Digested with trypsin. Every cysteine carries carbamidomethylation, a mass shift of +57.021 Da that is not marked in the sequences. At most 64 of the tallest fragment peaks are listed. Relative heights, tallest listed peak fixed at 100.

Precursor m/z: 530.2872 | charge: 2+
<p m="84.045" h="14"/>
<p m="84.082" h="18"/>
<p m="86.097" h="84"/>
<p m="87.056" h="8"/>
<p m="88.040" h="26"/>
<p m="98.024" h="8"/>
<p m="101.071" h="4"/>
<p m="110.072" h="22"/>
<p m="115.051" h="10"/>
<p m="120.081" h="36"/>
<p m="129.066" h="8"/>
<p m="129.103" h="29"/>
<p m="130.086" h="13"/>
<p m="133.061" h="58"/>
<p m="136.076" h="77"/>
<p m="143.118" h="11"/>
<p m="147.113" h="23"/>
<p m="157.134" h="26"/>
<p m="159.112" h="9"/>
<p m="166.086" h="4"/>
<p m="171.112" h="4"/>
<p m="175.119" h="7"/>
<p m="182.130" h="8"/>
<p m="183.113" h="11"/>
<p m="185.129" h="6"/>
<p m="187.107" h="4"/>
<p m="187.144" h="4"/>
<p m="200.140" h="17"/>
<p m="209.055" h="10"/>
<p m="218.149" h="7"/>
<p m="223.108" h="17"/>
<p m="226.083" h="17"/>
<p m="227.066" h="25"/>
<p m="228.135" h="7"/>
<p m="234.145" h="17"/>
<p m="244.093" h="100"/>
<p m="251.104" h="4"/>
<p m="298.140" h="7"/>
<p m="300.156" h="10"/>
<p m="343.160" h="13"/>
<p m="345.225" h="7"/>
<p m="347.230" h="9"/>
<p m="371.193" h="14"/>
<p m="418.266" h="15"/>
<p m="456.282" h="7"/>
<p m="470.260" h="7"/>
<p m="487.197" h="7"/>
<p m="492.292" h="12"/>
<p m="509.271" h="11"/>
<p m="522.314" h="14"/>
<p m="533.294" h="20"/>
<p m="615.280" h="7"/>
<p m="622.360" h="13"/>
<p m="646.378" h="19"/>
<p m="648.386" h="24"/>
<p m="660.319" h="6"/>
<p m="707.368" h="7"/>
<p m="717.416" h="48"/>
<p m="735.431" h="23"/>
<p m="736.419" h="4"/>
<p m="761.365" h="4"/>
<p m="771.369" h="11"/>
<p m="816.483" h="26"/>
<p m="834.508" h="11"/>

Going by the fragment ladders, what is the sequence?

The 2+ precursor at m/z 530.2872 corresponds to a neutral mass of 1058.560 Da.

The y series goes from the C-terminus, and its starting value is water plus a proton (19.018):
y1 147.113: +128.095 = K
y2 234.145: +87.032 = S
y3 347.230: +113.085 = L/I
y4 418.266: +71.036 = A
y5 533.294: +115.028 = D
y6 646.378: +113.084 = L/I
y7 717.416: +71.038 = A
y8 816.483: +99.067 = V
Beyond the last y ion, up to the whole peptide (MH+): 243.08 = possibly D + Q, or E + N, or G + W (order not shown)

The b series is read from the N-terminus and starts from a proton (1.007):
b2 244.093: +243.086 = possibly D + Q, or E + N, or G + W (order not shown)
b3 343.160: +99.067 = V

Together the steps give {243.086}VALDALSK, with each open stretch written as its mass. Read L as L or I.

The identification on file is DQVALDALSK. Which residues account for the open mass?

243.086: DQ, 243.086 by calculation
Its calculated mass is 1058.561 Da, and the precursor gives 1058.560.

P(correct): 99%
Assigned peaks: imm. Q-17 84.045 | imm. K-17 84.082 | imm. L/I 86.097 | a1 88.040 | imm. Q 101.071 | y1-18 129.103 | y1-17 130.086 | int(VA-28) 143.118 | y1 147.113 | int(AL-28) 157.134 | int(VA) 171.112 | int(AL) 185.129 | int(QV-28) 200.140 | b2-18 226.083 | b2-17 227.066 | int(QV) 228.135 | y2 234.145 | b2 244.093 | int(ALD) 300.156 | b3 343.160 | y3 347.230 | int(ALDA) 371.193 | y4 418.266 | b5-18 509.271 | y5 533.294 | y6 646.378 | y7 717.416 | y8 816.483